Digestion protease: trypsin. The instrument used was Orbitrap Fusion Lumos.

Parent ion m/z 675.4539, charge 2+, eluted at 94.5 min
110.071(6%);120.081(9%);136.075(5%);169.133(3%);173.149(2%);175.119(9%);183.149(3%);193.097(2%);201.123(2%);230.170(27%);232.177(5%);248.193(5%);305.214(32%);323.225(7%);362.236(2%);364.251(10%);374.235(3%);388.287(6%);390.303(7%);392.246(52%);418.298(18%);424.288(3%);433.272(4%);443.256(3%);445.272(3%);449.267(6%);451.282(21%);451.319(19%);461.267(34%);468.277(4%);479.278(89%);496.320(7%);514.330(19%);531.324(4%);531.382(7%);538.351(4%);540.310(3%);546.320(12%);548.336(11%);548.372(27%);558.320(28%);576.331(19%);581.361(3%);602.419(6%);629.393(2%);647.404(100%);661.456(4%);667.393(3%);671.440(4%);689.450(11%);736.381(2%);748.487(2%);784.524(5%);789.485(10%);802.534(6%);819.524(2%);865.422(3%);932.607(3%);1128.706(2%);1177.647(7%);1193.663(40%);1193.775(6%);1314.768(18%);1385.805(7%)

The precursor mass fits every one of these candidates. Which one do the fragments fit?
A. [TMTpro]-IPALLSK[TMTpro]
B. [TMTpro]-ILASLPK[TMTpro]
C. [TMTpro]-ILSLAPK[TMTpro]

B = [TMTpro]-ILASLPK[TMTpro].

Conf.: good
Alternative assignments: [TMTpro]-LLASLPK[TMTpro] (speculative)
Matched peaks under the best match: intact tag (305.214), a1 (390.303), b1 (418.298), y1 (451.319), b2 (531.382), y2 (548.372), b3 (602.419), y3 (661.456), b4-18 (671.440), b4 (689.450), y4 (748.487), b5-18 (784.524), b5 (802.534), y5 (819.524), y6 (932.607)